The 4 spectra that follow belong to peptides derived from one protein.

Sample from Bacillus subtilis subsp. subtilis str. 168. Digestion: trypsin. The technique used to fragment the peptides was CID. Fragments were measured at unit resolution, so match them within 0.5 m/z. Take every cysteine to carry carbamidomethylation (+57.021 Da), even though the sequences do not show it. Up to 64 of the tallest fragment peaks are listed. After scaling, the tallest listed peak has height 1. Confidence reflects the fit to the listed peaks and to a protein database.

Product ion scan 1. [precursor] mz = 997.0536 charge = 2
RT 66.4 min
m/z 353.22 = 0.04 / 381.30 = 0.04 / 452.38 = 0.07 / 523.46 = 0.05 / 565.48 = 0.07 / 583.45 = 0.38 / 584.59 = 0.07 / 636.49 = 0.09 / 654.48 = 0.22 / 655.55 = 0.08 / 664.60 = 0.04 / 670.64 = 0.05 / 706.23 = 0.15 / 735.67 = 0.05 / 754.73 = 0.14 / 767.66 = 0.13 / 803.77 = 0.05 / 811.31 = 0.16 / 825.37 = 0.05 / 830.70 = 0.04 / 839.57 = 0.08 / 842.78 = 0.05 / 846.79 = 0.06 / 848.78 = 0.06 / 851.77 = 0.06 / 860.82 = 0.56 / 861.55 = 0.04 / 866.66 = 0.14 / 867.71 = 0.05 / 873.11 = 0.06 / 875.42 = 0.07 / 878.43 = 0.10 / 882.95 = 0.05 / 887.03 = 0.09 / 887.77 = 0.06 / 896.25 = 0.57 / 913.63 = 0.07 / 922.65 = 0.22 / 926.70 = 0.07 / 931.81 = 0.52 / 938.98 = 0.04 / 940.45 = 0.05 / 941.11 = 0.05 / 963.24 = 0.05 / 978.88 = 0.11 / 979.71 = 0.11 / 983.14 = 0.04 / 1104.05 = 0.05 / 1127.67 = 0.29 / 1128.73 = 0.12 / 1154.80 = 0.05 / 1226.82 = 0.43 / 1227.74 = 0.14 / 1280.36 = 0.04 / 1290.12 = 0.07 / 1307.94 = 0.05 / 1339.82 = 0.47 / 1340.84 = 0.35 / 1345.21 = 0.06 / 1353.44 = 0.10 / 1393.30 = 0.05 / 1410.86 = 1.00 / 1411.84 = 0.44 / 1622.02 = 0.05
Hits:
1) HSTGGVGDTTTLVLAPLVAAL 0.99
Annotation:
y6-H2O 565.48
y6 583.45
y6 13C 584.59
y7-H2O 636.49
y7 654.48
y7 13C 655.55
b15 2+ 706.23
b16 2+ 754.73
y8 767.66
b17 2+ 811.31
b18 2+ 860.82
y9 866.66
y9 13C 867.71
b19 2+ 896.25
b10 913.63
b20-H2O 2+ 922.65
b20 2+ 931.81
y10 979.71
b12 1127.67
b12 13C 1128.73
b13 1226.82
b13 13C 1227.74
b14 1339.82
b14 13C 1340.84
b15 1410.86
b15 13C 1411.84

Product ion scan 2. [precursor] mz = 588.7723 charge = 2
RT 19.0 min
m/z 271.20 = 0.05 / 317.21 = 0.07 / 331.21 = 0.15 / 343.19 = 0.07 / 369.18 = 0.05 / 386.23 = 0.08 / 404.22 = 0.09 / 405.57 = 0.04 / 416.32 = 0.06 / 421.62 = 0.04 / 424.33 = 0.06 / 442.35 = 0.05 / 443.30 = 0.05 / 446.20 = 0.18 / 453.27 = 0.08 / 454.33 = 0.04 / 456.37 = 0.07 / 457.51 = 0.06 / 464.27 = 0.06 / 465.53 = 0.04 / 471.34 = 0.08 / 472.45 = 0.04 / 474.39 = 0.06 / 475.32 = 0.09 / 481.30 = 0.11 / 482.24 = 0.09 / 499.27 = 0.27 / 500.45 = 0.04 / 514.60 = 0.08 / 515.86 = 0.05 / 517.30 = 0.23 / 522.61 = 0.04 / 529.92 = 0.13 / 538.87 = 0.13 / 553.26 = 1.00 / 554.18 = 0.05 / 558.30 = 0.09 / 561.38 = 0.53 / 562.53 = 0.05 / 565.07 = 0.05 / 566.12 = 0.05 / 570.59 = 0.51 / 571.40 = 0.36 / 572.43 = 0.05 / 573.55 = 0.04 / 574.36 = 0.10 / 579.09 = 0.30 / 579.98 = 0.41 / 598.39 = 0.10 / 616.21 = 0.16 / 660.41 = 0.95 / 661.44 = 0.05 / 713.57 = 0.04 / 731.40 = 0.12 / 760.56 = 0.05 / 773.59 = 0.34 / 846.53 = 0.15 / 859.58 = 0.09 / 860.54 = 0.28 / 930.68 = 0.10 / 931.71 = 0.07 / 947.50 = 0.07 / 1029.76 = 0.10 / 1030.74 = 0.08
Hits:
1) GGDSSIVDDPSK 0.99
Annotation:
b4 317.21
y3 331.21
b5-H2O 386.23
b5 404.22
y4 446.20
y9 2+ 474.39
b6-H2O 499.27
b6-H2O 13C 500.45
b6 517.30
y5 561.38
y5 13C 562.53
precursor-H2O 2+ 579.98
b7-H2O 598.39
b7 616.21
y6 660.41
y6 13C 661.44
b8 731.40
y7 773.59
b9 846.53
y8 860.54
y9 947.50

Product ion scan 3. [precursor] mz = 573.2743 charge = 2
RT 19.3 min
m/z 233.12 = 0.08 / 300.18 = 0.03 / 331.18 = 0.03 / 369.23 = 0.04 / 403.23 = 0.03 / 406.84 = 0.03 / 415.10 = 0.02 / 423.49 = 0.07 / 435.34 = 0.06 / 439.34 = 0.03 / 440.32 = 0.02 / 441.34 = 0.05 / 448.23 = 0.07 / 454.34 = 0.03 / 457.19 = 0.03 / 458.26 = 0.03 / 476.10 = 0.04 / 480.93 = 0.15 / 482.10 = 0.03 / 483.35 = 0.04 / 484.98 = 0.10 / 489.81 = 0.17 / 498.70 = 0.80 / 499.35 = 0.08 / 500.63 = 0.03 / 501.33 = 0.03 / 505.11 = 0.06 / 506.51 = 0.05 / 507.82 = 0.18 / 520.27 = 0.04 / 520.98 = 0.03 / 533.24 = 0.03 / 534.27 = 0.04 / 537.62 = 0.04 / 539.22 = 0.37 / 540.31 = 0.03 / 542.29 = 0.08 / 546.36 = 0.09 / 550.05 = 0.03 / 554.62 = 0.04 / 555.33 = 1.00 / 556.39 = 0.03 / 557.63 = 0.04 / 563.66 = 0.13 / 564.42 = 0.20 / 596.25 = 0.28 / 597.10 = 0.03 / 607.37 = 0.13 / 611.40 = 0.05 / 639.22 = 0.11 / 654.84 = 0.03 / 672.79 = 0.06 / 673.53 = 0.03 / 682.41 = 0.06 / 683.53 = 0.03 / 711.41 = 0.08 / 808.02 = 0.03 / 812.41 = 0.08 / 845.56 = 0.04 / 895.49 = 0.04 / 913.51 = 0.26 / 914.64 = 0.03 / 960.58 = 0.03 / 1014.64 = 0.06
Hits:
1) HSTGGVGDTTTL 0.99
Annotation:
y2 233.12
y4 435.34
b11 2+ 507.82
b6 539.22
b6 13C 540.31
precursor-H2O 2+ 564.42
b7 596.25
b7 13C 597.10
y6 607.37
b8 711.41
b9 812.41
b10-H2O 895.49
b10 913.51
b10 13C 914.64
b11 1014.64

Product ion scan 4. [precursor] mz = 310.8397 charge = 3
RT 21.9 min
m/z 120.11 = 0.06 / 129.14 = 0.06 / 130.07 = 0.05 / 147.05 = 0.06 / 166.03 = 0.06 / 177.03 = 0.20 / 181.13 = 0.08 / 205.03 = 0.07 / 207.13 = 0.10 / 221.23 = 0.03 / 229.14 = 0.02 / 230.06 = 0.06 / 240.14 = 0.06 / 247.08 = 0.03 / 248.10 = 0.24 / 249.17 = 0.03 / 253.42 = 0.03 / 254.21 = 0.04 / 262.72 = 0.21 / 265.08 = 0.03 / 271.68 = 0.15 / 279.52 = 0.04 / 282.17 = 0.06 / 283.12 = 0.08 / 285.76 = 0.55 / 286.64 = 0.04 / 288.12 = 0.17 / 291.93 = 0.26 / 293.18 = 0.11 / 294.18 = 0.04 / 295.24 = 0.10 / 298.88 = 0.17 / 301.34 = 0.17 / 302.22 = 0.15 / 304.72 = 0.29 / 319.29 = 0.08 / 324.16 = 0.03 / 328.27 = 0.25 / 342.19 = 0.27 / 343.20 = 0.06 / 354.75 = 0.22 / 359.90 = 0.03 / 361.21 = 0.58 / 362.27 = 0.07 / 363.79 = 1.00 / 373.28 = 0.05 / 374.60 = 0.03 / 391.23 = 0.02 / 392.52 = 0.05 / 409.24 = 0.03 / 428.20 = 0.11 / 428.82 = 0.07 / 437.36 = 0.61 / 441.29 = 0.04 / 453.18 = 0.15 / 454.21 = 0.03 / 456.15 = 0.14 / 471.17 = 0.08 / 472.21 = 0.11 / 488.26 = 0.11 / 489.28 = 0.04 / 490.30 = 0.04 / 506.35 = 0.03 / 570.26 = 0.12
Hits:
1) GFHVELTK 0.99
Annotation:
immonium F 120.11
y1 147.05
a2 177.03
y3 2+ 181.13
b2 205.03
y2 248.10
b5 2+ 285.76
y5 2+ 295.24
b3 or b6 2+ 342.19
y3 361.21
y3 13C 362.27
y6 2+ 363.79
y7 2+ 437.36
b4 441.29
b5 570.26

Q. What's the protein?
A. Pyrimidine-nucleoside phosphorylase (pdp, P39142).

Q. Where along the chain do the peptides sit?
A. HSTGGVGDTTTL (82-93), HSTGGVGDTTTLVLAPLVAAL (82-102), GFHVELTK (129-136), GGDSSIVDDPSK (317-328).

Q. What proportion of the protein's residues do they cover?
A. Of the 433 residues in the protein, the peptides cover 41, or 9%.